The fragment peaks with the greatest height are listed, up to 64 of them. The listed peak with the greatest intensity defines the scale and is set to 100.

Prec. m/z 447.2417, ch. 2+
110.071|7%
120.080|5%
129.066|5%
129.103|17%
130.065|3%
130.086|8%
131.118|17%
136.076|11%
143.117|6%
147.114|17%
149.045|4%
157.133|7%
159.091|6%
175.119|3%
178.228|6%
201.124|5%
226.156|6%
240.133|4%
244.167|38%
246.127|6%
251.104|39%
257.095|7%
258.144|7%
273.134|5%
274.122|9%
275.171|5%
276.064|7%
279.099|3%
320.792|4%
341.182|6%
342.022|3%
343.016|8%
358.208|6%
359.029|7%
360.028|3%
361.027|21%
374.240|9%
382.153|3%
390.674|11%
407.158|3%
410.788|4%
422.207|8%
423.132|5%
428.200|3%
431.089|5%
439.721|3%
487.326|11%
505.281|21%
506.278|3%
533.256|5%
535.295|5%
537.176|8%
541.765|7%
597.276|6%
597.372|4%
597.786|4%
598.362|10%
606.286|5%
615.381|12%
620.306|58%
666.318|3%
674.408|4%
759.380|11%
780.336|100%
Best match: DYQLVQK (98%)
PTMs: none
Formula: C40H64N10O13
Precursor error: +3.8 ppm
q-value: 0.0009
Protein: Zinc finger ZZ-type and EF-hand domain-containing protein 1 (Zzef1, Q5SSH7)
Residues: 2263-2269
Observed mass: 892.469 Da
Residues the ladder does not order: D1-Y2
Peaks accounted for:
| m/z | ion |
|---|---|
| 147.114 | y1 |
| 275.171 | y2 |
| 374.240 | y3 |
| 487.326 | y4 |
| 244.167 | y4^2+ |
| 615.381 | y5 |
| 279.099 | b2 |
| 407.158 | b3 |
| 129.103 | y1-18 |
| 130.086 | y1-17 |
| 258.144 | y2-17 |
| 598.362 | y5-17 |
| 251.104 | a2 |
| 136.076 | immonium Y |

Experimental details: The sample was prepared from Mus musculus. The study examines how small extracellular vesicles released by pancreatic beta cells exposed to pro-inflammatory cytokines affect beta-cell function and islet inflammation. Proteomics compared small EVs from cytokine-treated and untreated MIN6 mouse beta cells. Experimental condition: strain: MIN6; material: small extracellular vesicles from beta cells. The enzyme used for digestion was trypsin. The measurements used Orbitrap Fusion Lumos as the mass spectrometer and HCD for fragmentation.